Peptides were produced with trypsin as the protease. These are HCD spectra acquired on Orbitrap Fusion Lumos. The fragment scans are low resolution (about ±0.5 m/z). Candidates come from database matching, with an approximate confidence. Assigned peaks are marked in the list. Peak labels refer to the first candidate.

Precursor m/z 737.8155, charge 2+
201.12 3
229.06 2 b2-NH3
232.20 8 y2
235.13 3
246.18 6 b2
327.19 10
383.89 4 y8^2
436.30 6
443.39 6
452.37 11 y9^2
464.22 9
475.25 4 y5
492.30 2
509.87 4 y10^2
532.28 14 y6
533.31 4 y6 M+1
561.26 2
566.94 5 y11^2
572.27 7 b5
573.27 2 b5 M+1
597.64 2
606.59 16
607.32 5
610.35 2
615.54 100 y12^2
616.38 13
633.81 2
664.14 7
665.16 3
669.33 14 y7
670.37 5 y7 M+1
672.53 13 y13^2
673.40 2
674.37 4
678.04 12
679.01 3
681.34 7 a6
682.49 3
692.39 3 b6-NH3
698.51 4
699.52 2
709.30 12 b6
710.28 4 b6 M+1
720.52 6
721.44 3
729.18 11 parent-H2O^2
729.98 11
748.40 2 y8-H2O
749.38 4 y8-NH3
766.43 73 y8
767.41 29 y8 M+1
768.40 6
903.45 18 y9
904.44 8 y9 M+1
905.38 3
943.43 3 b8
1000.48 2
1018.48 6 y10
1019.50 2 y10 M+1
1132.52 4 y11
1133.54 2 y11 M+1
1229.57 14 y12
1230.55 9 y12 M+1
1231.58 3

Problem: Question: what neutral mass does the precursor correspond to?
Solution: Evaluating 2 × (m/z − 1.00728) gives 1473.616 Da.

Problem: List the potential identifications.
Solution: MNPNDHPHGGGEGR (near certain, 99%)

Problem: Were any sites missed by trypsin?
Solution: No, none.